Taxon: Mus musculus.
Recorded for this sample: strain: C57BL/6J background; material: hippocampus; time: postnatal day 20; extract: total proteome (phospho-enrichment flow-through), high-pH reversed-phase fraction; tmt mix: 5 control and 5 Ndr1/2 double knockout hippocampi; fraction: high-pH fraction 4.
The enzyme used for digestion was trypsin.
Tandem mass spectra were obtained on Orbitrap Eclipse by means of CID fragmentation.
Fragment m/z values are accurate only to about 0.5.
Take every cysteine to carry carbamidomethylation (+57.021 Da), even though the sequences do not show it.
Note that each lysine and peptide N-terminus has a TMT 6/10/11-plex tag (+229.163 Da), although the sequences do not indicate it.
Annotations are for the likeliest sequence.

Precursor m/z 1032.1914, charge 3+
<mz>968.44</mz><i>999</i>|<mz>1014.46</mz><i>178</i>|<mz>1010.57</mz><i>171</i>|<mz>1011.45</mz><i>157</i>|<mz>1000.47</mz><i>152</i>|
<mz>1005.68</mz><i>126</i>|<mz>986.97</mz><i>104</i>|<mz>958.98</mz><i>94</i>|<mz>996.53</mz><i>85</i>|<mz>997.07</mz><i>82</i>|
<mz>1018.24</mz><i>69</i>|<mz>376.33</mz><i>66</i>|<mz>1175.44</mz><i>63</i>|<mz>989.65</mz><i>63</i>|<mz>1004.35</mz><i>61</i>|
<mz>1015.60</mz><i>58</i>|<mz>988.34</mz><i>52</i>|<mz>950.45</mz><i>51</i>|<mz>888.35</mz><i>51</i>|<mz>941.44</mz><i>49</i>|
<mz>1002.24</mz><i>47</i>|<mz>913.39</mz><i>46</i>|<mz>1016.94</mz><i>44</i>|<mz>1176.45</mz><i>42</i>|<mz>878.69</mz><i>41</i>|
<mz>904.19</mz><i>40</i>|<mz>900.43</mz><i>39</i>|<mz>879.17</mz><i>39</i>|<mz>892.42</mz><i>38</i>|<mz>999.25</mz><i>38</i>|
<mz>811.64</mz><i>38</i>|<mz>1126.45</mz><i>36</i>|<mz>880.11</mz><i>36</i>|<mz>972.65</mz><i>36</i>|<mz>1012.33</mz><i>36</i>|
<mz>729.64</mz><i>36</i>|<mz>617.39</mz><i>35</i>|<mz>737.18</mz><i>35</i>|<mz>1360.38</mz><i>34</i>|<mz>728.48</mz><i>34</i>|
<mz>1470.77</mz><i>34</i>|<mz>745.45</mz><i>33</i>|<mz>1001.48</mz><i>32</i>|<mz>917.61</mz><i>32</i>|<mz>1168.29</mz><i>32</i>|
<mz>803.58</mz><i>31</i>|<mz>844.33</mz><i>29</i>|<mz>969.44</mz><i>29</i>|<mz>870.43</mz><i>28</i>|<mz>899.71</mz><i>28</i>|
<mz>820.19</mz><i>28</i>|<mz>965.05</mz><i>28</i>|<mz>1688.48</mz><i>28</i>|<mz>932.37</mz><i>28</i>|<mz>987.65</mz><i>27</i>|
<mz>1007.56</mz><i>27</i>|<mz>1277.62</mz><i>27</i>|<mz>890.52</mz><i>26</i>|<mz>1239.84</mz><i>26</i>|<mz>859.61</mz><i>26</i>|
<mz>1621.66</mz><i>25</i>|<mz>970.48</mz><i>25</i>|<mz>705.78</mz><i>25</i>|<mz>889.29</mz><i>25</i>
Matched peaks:
* 376.33 = y1
* 617.39 = y3
* 745.45 = y4
* 811.64 = y11^2+
* 1239.84 = b18^2+
* 1360.38 = b20^2+
* 987.65 = y6-NH3
Hits:
1. RGFEVVYM[Dioxidation]TEPIDEYCVQQLK (prob. 0.35)
2. something unlisted (prob. 0.65)
Neutral mass: 3093.552 Da